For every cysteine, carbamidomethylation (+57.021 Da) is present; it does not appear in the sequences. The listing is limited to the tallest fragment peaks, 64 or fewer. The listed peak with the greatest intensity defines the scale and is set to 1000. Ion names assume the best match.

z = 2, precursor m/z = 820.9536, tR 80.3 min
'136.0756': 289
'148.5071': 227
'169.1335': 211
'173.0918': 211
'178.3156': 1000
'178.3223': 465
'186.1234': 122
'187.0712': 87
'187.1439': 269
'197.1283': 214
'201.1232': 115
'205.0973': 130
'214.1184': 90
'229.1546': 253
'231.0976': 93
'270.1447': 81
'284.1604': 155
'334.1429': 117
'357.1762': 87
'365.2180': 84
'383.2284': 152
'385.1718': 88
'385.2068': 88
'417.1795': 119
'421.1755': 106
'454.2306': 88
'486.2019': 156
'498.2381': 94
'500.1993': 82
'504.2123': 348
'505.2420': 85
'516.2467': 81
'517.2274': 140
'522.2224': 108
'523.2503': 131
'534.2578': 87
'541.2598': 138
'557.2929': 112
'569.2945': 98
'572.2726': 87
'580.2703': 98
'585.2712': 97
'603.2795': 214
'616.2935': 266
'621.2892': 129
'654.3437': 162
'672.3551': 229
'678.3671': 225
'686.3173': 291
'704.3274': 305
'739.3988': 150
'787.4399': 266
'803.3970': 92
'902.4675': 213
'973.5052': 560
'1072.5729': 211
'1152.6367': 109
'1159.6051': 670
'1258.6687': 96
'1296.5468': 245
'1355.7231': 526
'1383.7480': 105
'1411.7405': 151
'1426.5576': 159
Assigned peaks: 173.0918 b2, 187.0712 y2-NH3, 284.1604 int(PVS), 357.1762 y4-NH3, 365.2180 b4-H2O, 383.2284 b4, 557.2929 y6-NH3, 569.2945 int(PVSVAD), 678.3671 y14++, 787.4399 y8, 902.4675 y9, 973.5052 y10, 1072.5729 y11, 1159.6051 y12, 1258.6687 y13, 1355.7231 y14
Top candidate: TALPVSVADGRISVAQG - confident
Mods: none; Molecular formula: C70H121N21O24; Monoisotopic mass: 1639.8893 Da; Explained intensity: 31%; Backbone bonds with an ion: 8 of 16; Protein match: IgGFc-binding protein (FCGBP, Q9Y6R7); Location: 4163-4179; Taxon: Homo sapiens; Precursor neutral mass: 1639.893 Da; Cleavage: one end was not made by the enzyme; Residues the ladder does not order: T1-A2, G10-G17

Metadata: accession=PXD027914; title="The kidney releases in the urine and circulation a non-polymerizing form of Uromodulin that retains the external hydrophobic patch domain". The sample was obtained from Homo sapiens. The sample: method: Orbitrap Fusion Lumos, chymotrypsin digest, EThcD. Digest: chymotrypsin. MS2 fragmentation method: HCD.